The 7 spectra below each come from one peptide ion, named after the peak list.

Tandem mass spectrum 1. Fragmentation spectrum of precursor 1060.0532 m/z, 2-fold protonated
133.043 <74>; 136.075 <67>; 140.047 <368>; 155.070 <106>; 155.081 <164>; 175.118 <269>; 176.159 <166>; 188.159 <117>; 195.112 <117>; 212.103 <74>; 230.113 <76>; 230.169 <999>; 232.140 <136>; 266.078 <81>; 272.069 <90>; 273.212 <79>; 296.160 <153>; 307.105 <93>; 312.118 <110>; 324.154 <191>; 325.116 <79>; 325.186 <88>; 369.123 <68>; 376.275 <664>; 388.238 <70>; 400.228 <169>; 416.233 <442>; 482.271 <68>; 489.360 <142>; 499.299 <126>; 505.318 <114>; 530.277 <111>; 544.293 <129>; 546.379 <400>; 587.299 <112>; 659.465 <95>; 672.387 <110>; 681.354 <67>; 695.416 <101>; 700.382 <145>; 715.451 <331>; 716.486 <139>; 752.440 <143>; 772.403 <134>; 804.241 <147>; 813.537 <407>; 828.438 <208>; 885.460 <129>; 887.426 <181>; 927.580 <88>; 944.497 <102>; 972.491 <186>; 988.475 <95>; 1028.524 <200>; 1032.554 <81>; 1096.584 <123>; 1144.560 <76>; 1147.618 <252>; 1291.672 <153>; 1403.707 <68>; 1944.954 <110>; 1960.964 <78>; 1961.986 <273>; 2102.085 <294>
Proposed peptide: [+229.1629]-ADQLDDTVGMEPLEK[+229.1629]
Assignment confidence: 99%
Other contenders: -
Elemental formula: C85[13C]8H153N19[15N]2O32S | Mass error: -0.1 ppm | Bond coverage: 10 of 14
Assignments: 376.275: y1+ | 505.318: y2+ | 715.451: y4+ | 1032.554: y7+ | 416.233: b2+ | 544.293: b3+ | 772.403: b5+ | 887.426: b6+ | 988.475: b7+ | 1144.560: b9+ | 273.212: a1+ | 388.238: a2+ | 230.169: tag ion

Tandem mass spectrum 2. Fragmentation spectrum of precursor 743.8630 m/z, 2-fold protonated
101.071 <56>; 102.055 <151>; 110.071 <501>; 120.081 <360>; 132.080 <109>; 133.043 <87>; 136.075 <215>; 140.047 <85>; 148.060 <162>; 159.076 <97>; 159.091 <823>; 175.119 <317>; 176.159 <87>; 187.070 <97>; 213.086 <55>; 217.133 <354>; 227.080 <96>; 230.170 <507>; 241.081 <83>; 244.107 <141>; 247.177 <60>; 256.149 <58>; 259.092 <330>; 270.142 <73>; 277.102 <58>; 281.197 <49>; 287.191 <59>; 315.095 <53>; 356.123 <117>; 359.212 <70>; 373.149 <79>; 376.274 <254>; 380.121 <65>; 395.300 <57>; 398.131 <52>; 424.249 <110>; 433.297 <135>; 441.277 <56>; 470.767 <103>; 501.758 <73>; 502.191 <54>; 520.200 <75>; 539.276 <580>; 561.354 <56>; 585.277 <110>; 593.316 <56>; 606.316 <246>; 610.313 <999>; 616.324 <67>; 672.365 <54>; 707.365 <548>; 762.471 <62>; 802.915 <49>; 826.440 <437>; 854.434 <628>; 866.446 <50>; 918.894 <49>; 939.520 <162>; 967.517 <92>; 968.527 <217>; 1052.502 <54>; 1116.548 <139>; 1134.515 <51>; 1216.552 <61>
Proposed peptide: [+229.1629]-GHDAPFIWGEE
Assignment confidence: 99%
Other contenders: -
Elemental formula: C66[13C]4H96N15[15N]O20 | Mass error: +1.6 ppm | Bond coverage: 9 of 10
Assignments: 148.060: y1+ | 277.102: y2+ | 520.200: y4+ | 287.191: b1+ | 424.249: b2+ | 539.276: b3+ | 610.313: b4+ | 707.365: b5+ | 854.434: b6+ | 967.517: b7+ | 259.092: y2-H2O+ | 502.191: y4-H2O+ | 826.440: a6+ | 939.520: a7+ | 159.076: int(DA-CO) | 187.070: int(DA) | 244.107: int(WG) | 373.149: int(WGE) | 102.055: immonium E | 110.071: immonium H | 120.081: immonium F | 159.091: immonium W | 230.170: tag ion

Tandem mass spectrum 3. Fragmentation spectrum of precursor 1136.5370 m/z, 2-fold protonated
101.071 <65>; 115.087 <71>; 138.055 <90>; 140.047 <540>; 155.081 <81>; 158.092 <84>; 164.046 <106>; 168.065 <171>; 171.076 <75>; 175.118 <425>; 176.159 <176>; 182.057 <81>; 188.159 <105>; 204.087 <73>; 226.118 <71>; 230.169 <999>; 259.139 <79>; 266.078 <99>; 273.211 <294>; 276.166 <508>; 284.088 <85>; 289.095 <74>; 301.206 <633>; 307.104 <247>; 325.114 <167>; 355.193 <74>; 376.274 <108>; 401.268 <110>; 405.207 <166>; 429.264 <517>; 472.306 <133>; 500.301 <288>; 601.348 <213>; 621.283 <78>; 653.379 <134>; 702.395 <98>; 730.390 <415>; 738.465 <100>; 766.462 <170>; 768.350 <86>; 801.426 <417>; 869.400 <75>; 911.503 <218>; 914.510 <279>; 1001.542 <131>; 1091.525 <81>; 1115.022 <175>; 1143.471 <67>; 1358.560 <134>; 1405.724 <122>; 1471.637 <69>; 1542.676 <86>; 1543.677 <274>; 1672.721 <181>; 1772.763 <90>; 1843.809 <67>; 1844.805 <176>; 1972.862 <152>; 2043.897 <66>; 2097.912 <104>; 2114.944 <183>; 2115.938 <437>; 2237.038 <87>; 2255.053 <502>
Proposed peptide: [+229.1629]-AQATEALSQC[+57.0215]NTFSEETR
Assignment confidence: 99%
Other contenders: -
Elemental formula: C90[13C]4H151N26[15N]O36S | Mass error: -2.0 ppm | Bond coverage: 15 of 17
Assignments: 175.118: y1+ | 276.166: y2+ | 405.207: y3+ | 621.283: y5+ | 768.350: y6+ | 869.400: y7+ | 1143.471: y9+ | 1358.560: y11+ | 1471.637: y12+ | 1542.676: y13+ | 1772.763: y15+ | 1843.809: y16+ | 301.206: b1+ | 429.264: b2+ | 500.301: b3+ | 601.348: b4+ | 730.390: b5+ | 801.426: b6+ | 914.510: b7+ | 1001.542: b8+ | 158.092: y1-NH3+ | 259.139: y2-NH3+ | 273.211: a1+ | 401.268: a2+ | 472.306: a3+ | 702.395: a5+ | 289.095: int(QC[+57.0215]) | 101.071: immonium Q | 230.169: tag ion

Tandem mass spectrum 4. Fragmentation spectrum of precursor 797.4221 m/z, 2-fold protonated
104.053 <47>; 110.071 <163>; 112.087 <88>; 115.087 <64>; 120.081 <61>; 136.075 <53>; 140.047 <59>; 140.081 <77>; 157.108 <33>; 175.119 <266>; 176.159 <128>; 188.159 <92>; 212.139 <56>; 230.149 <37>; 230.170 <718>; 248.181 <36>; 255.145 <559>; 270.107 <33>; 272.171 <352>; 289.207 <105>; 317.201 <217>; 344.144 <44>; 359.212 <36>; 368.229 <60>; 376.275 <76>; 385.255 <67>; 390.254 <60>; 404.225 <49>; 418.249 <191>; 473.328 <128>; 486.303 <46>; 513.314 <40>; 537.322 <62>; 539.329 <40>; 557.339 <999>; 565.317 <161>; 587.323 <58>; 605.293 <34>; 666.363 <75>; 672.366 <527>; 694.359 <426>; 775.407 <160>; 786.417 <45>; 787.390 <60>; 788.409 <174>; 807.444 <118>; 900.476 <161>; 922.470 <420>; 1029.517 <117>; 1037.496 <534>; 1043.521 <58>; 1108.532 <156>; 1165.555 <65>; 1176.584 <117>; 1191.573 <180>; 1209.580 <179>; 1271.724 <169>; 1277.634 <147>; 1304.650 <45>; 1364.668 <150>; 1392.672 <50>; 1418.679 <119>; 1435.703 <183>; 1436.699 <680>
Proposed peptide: [+229.1629]-STFELDDATLPR
Assignment confidence: 99%
Other contenders: -
Elemental formula: C67[13C]4H113N16[15N]O24 | Mass error: +3.0 ppm | Bond coverage: 11 of 11
Assignments: 175.119: y1+ | 272.171: y2+ | 385.255: y3+ | 486.303: y4+ | 557.339: y5+ | 672.366: y6+ | 787.390: y7+ | 900.476: y8+ | 1029.517: y9+ | 1176.584: y10+ | 1277.634: y11+ | 317.201: b1+ | 418.249: b2+ | 565.317: b3+ | 694.359: b4+ | 807.444: b5+ | 922.470: b6+ | 1037.496: b7+ | 1108.532: b8+ | 1209.580: b9+ | 157.108: y1-H2O+ | 255.145: y2-NH3+ | 368.229: y3-NH3+ | 539.329: y5-H2O+ | 1191.573: b9-H2O+ | 1304.650: b10-H2O+ | 289.207: a1+ | 390.254: a2+ | 537.322: a3+ | 666.363: a4+ | 788.409: precursor-H2O++ | 344.144: int(LDD) | 112.087: immonium R-NH3 | 120.081: immonium F | 230.170: tag ion

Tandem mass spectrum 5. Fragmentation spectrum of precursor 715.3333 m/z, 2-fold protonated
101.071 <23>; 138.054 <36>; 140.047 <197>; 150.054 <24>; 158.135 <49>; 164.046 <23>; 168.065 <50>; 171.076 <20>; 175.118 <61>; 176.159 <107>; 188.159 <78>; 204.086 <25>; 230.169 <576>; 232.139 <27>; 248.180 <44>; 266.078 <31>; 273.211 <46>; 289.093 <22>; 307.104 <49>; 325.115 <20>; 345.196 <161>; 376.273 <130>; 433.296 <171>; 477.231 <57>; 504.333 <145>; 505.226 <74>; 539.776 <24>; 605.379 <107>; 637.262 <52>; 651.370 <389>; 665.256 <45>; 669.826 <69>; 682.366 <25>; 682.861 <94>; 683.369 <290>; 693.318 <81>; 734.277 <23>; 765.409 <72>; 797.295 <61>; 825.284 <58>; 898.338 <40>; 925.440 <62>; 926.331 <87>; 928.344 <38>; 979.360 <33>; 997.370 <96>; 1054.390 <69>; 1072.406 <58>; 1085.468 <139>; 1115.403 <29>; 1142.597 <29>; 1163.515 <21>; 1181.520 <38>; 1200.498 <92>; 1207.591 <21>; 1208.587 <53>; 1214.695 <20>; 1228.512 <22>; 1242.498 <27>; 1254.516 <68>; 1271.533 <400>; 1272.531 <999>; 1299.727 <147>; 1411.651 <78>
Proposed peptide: [+229.1629]-DC[+57.0215]C[+57.0215]C[+57.0215]TAGK[+229.1629]
Assignment confidence: 99%
Other contenders: -
Elemental formula: C50[13C]8H98N14[15N]2O19S3 | Mass error: -3.1 ppm | Bond coverage: 7 of 7
Assignments: 376.273: y1+ | 433.296: y2+ | 504.333: y3+ | 605.379: y4+ | 765.409: y5+ | 925.440: y6+ | 1085.468: y7+ | 345.196: b1+ | 505.226: b2+ | 665.256: b3+ | 825.284: b4+ | 926.331: b5+ | 997.370: b6+ | 1054.390: b7+ | 979.360: b6-H2O+ | 477.231: a2+ | 637.262: a3+ | 797.295: a4+ | 898.338: a5+ | 230.169: tag ion

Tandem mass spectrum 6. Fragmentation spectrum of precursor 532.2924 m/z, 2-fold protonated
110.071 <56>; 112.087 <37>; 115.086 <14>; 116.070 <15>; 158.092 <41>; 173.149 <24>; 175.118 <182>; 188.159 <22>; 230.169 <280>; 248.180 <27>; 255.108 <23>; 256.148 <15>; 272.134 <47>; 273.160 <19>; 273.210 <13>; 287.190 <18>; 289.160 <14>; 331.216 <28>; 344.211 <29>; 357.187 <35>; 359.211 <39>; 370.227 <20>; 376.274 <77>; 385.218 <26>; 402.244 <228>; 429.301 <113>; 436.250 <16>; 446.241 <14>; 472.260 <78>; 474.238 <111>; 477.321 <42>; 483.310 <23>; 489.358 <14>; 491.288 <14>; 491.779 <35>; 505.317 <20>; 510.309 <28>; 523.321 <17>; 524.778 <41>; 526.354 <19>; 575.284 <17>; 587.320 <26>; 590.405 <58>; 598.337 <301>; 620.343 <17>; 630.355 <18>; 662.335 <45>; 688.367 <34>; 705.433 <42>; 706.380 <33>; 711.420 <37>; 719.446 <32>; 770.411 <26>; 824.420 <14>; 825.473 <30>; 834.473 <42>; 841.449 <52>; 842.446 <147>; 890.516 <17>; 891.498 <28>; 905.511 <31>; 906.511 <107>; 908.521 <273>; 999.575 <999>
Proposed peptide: [+229.1629]-GM[+15.9949]IDINR
Assignment confidence: 90%
Other contenders: -
Elemental formula: C41[13C]4H79N12[15N]O14S | Mass error: +0.7 ppm | Bond coverage: 5 of 6
Assignments: 175.118: y1+ | 289.160: y2+ | 402.244: y3+ | 630.355: y5+ | 287.190: b1+ | 662.335: b4+ | 158.092: y1-NH3+ | 272.134: y2-NH3+ | 385.218: y3-NH3+ | 370.227: b2-CH4SO+ | 483.310: b3-CH4SO+ | 598.337: b4-CH4SO+ | 711.420: b5-CH4SO+ | 112.087: immonium R-NH3 | 230.169: tag ion

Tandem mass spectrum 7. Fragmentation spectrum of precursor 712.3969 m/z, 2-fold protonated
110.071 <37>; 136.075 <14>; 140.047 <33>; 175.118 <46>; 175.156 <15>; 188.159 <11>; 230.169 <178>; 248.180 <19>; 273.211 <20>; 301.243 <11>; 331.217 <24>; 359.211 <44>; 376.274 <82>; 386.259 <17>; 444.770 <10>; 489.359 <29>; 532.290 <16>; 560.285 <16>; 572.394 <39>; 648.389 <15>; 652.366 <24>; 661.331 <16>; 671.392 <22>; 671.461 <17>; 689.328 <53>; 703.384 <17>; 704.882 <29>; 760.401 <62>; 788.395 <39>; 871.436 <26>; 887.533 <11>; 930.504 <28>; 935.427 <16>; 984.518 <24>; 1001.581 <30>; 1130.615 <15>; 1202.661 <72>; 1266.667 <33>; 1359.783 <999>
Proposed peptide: [+229.1629]-EGGSEVM[+15.9949]IK[+229.1629]
Assignment confidence: 90%
Other contenders: -
Elemental formula: C55[13C]8H108N12[15N]2O20S | Mass error: -0.1 ppm | Bond coverage: 6 of 8
Assignments: 376.274: y1+ | 489.359: y2+ | 359.211: b1+ | 560.285: b4+ | 689.328: b5+ | 788.395: b6+ | 935.427: b7+ | 572.394: y3-CH4SO+ | 671.461: y4-CH4SO+ | 887.533: y6-CH4SO+ | 1001.581: y8-CH4SO+ | 871.436: b7-CH4SO+ | 984.518: b8-CH4SO+ | 331.217: a1+ | 532.290: a4+ | 661.331: a5+ | 760.401: a6+ | 703.384: precursor-H2O++ | 230.169: tag ion

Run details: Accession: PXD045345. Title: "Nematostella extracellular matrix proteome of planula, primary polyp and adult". Source organism: Nematostella vectensis. The peptides come from proteins digested with trypsin. MS used: Q Exactive.